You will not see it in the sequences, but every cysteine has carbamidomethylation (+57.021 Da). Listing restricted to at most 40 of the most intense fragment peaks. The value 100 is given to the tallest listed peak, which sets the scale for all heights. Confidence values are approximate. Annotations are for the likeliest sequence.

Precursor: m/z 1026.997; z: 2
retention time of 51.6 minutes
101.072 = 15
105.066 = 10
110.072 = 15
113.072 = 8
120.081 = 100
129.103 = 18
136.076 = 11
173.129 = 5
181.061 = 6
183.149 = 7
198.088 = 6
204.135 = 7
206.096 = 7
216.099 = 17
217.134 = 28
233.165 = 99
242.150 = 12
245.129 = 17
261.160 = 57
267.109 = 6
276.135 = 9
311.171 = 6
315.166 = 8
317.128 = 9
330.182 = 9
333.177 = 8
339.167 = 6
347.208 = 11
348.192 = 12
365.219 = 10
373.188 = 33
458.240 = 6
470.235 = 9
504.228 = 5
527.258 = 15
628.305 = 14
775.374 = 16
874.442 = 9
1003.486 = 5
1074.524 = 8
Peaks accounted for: y2 at 204.135, y3 at 333.177, y4 at 470.235, y5 at 527.258, y6 at 628.305, y7 at 775.374, y8 at 874.442, y9 at 1003.486, y10 at 1074.524, b2 at 261.160, b3 at 348.192, y1-H2O at 129.103, y3-H2O at 315.166, b3-H2O at 330.182, b4-H2O at 458.240, a2 at 233.165, internal SQ-H2O at 198.088, internal SQ at 216.099, internal PF-CO at 217.134, internal PF at 245.129, internal HE at 267.109, internal FQ at 276.135, internal QPF at 373.188, internal PFQM at 504.228, Imm-Q at 101.072, Imm-H at 110.072, Imm-F at 120.081
Match: FLSQPFQMAEVFTGHEGK
Certainty: 0.99
PTMs: none
Calculated mass: 2051.9775 Da
Matched intensity: 84%
Bond coverage: 11 of 17
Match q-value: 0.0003

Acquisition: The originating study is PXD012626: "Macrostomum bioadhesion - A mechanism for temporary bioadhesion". Species sampled: Macrostomum lignano. Recorded for this sample: strain: DV1. The protein sample was treated with trypsin for digestion. Tandem mass spectra were obtained on Q Exactive by means of HCD fragmentation.